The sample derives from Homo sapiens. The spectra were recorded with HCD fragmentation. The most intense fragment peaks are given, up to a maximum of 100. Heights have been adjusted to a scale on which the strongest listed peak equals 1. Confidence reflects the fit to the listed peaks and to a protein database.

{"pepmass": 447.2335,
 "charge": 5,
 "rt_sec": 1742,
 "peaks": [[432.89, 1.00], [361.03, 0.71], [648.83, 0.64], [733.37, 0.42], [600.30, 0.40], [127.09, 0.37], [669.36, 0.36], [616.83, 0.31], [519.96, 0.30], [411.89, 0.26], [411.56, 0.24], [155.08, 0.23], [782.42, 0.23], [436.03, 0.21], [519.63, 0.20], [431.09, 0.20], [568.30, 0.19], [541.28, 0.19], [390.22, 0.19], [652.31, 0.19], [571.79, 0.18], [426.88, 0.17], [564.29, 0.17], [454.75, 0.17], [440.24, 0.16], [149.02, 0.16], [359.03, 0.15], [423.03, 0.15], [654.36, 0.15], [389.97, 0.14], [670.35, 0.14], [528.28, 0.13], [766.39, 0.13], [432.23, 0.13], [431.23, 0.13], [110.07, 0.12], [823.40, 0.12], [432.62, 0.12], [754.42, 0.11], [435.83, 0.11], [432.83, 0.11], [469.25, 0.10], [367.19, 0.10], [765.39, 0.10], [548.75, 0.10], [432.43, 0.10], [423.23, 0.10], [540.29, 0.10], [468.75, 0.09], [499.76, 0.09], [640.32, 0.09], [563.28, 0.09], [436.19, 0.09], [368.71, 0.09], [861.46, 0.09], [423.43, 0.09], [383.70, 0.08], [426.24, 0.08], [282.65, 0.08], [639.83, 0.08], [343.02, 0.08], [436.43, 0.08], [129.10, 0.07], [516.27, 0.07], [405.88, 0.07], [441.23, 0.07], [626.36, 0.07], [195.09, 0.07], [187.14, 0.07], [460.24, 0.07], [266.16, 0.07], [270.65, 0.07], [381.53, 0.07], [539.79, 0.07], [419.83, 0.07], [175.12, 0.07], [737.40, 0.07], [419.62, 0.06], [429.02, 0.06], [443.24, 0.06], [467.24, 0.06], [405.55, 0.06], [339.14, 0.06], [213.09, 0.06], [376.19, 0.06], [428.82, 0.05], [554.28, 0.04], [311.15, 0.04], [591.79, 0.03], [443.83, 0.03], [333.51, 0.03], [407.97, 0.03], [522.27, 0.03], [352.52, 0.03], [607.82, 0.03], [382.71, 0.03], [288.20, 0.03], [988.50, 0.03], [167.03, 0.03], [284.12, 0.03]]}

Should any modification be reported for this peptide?
Yes. To be listed: oxidation on M19.

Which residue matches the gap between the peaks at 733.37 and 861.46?
It works out to 128.09, which fits lysine (K) (residue mass 128.09).

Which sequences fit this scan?
GPQTRPEGIPGSGHKPNSM(ox)LR
Confidence: 99%

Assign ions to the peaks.
175.12: y1 +R, 288.20: y2 +L, 522.27: y4 +SM(ox), 733.37: y6 +PN, 367.19: y6^2, 861.46: y7 +K, 431.23: y7^2, 499.76: y8^2 +H, 333.51: y8^3, 528.28: y9^2 +G, 352.52: y9^3, 571.79: y10^2 +S, 381.53: y10^3, 600.30: y11^2 +G, 648.83: y12^2 +P, 432.89: y12^3, 435.83: y20^5, 155.08: b2 +GP, 540.29: b5 +QTR, 270.65: b5^2, 766.39: b7 +PE, 383.70: b7^2, 823.40: b8 +G, 468.75: b9^2 +I, 539.79: y10-64^2, 563.28: y10-17^2, 568.30: y11-64^2, 591.79: y11-17^2, 616.83: y12-64^2, 639.83: y12-18^2, 640.32: y12-17^2, 460.24: b9-17^2, 127.09: a2, 443.83: precursor-17^5, 284.12: internal PEG, 339.14: internal GSGH, 436.19: internal PGSGH, 564.29: internal PGSGHK, 110.07: H immonium, 436.03: y20^5 isotope, 469.25: b9^2 isotope